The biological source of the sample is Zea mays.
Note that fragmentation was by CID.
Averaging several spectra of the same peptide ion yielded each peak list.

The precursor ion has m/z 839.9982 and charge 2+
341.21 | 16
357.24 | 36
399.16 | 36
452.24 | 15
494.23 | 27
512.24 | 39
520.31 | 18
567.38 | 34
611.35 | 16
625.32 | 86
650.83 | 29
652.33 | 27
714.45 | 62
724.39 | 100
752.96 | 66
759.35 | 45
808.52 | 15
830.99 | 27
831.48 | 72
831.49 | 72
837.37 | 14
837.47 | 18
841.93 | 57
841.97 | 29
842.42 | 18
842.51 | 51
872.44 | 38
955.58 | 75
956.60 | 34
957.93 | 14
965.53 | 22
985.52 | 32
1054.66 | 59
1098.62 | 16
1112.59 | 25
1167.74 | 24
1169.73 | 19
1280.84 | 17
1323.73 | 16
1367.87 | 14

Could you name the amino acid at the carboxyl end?
Lysine (K)

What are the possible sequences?
SSHSLLVLQFPLPLK
ID confidence: near certain, 99%

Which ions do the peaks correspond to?
341.21 is int VLQ | 357.24 is y3 | 399.16 is b4 | 494.23 is b5-H2O | 512.24 is b5 | 567.38 is y5 | 625.32 is b6 | 714.45 is y6 | 724.39 is b7 | 752.96 is y13^2 | 830.99 is precursor-H2O^2 | 831.49 is precursor-NH3^2 | 837.47 is b8 | 842.51 is y7 | 955.58 is y8 | 956.60 is y8 iso1 | 965.53 is b9 | 1054.66 is y9 | 1112.59 is b10 | 1167.74 is y10 | 1280.84 is y11 | 1367.87 is y12

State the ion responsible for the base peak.
The peak at m/z 724.39 belongs to b7, i.e. the first 7 residues (SSHSLLV), charge 1+.

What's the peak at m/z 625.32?
The ion b6 gives the peak at m/z 625.32; it corresponds to the first 6 residues (SSHSLL), charge 1+.